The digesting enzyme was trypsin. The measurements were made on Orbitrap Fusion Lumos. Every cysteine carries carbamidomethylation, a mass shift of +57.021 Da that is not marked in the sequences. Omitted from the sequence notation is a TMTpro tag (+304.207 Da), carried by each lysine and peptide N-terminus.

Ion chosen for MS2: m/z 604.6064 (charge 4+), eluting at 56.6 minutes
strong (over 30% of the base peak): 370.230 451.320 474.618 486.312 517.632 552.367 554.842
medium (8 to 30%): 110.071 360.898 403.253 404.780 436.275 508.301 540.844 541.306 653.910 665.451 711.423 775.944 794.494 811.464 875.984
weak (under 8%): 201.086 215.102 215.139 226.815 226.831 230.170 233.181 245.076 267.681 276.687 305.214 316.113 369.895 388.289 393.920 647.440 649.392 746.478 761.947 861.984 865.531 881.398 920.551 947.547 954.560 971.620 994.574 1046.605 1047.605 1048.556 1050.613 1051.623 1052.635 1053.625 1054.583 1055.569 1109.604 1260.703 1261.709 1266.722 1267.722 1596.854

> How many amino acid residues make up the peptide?
The peptide has 13 residues.

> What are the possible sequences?
KAYHVVDEAELTK, 99%

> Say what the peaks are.
110.071 H immonium, 201.086 int EA, 215.102 int VD, 215.139 int LT, 245.076 int DE, 267.681 y2-H2O 2+, 276.687 y2 2+, 305.214 whole tag, 316.113 int DEA, 370.230 b4 3+, 403.253 b5 3+, 404.780 b2 2+, 436.275 b6 3+, 451.320 y1, 474.618 b7 3+, 486.312 b3 2+, 517.632 b8 3+, 541.306 b9 3+, 552.367 y2, 554.842 b4 2+, 647.440 y3-H2O, 653.910 b6 2+, 665.451 y3, 711.423 b7 2+, 775.944 b8 2+, 794.494 y4, 811.464 b9 2+, 865.531 y5, 875.984 b10 2+, 971.620 b3, 994.574 y6, 1109.604 y7

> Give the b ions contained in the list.
b2, b3, b4, b5, b6, b7, b8, b9 and b10.

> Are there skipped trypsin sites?
The number of missed sites is 1: after K1.

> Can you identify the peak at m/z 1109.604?
For m/z 1109.604, the assignment is y7: the last 7 residues (DEAELTK), charge 1+.